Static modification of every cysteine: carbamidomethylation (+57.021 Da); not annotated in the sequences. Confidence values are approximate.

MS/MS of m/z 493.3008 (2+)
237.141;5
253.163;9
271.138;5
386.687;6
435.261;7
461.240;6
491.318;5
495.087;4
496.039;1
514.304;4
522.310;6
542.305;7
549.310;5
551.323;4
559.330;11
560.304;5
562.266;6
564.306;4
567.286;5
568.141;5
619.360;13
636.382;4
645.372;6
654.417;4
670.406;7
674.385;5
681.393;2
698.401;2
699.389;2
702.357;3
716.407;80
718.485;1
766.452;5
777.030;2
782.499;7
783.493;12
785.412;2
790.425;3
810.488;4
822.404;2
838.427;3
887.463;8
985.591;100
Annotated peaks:
522.31: y4
619.36: y5
716.41: y6
551.32: b5
698.40: b6
699.39: y6-NH3
253.16: b2-NH3
670.41: a6
First choice: LRPPSFLR (0.99)
Formula: C46H76N14O10
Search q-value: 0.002
Measured neutral mass: 984.587 Da
Stretches of unproven order: L1-R2, L7-R8

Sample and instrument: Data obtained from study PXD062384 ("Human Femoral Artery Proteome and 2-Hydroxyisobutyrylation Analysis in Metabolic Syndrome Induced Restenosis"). organism=Homo sapiens. Proteins were digested with trypsin. The mass spectrometer used for acquisition was timsTOF Pro. Peaks come from MaxQuant's processed lists, in which most multiply charged fragments are given as 1+.